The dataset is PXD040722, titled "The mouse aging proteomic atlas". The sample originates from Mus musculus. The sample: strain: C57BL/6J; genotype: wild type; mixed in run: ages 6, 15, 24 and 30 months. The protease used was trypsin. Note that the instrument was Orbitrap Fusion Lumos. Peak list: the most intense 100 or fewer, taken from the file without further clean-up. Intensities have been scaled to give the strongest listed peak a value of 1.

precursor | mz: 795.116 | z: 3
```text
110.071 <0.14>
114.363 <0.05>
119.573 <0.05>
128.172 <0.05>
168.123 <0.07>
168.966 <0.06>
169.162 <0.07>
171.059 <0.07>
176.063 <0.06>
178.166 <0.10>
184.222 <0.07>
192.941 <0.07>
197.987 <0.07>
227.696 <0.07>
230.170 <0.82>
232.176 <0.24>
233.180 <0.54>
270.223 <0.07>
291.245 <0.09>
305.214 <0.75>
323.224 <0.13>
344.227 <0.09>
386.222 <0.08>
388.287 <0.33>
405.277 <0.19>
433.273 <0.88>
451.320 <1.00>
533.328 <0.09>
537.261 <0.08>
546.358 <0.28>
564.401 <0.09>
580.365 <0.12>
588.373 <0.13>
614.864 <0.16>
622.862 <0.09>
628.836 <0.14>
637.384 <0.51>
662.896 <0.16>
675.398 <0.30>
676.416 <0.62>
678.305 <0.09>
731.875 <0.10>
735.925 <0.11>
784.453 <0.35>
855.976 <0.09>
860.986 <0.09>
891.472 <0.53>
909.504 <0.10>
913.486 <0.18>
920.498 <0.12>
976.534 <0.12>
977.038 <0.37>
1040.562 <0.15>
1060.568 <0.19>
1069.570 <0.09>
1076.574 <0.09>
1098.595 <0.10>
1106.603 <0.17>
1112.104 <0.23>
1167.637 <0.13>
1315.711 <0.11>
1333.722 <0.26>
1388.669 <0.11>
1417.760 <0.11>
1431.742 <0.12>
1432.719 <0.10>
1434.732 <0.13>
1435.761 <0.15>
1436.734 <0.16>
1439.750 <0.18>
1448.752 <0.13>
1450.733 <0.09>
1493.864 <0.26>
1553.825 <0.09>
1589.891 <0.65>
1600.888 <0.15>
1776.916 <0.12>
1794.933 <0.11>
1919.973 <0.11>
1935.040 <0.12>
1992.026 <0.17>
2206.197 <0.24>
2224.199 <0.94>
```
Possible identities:
* (tmtpro)-QLETDK(tmtpro)FEFGEK(tmtpro) (high)
Molecular formula: C90[13C]21H174N18[15N]6O32
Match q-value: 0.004
Protein's organism: Mus musculus
Neutral mass: 2382.326 Da
Residues the ladder does not order: T4-D5
Assignments: tag ion (305.21); a1 (405.28); b1 (433.27); y1 (451.32); b2 (546.36); y2 (580.37); y3 (637.38); b3 (675.40); b7++ (735.93); y4 (784.45); b5 (891.47); y5 (913.49); y6 (1060.57); y8-H2O (1589.89)